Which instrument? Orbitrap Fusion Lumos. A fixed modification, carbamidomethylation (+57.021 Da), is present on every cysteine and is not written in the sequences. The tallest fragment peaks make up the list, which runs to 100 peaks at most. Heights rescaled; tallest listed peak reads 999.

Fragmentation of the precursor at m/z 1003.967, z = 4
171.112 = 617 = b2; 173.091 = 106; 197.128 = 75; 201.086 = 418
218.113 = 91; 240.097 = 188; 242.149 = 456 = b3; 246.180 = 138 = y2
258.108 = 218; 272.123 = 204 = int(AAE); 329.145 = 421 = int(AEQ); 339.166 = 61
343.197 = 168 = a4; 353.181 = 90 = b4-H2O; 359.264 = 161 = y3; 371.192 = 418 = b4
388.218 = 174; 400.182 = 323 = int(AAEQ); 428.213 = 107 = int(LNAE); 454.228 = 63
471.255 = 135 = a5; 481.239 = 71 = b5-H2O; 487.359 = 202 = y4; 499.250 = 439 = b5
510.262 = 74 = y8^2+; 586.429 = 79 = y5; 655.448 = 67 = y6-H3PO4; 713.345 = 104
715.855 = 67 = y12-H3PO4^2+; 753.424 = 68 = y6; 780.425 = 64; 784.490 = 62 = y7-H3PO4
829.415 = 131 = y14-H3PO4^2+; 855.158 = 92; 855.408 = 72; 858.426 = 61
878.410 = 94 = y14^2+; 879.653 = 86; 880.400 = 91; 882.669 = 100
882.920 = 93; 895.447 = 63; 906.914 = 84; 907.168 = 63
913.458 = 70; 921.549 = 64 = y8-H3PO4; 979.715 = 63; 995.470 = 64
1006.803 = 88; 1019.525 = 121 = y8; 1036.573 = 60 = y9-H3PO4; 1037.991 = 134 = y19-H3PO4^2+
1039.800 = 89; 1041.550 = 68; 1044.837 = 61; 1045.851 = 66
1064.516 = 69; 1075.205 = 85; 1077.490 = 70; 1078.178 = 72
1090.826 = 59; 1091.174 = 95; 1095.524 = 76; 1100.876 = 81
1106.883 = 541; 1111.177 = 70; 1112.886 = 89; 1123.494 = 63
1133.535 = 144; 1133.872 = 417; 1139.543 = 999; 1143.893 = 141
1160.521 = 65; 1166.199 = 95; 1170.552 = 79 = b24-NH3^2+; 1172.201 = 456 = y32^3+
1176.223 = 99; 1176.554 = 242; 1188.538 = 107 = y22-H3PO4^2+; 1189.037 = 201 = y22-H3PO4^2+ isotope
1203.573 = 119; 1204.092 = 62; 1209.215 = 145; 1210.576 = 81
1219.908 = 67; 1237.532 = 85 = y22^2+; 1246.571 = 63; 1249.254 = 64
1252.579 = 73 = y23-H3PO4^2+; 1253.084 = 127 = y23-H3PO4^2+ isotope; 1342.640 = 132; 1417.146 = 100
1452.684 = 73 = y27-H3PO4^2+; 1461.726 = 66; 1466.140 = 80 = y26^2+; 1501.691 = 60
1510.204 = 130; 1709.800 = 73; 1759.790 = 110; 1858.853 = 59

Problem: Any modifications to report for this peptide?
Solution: Yep: phosphorylation on S26 and phosphorylation on S32.

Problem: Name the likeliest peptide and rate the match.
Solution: VAAEQPSTLNAESIKGEDSGSADVQS[Phospho]VQDHES[Phospho]VKIVK [confident, 98%]

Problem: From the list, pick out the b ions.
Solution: b2, b3, b4 and b5.

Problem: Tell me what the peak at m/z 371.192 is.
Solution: mz=371.192; ion=b4; description=the first 4 residues (VAAE), charge 1+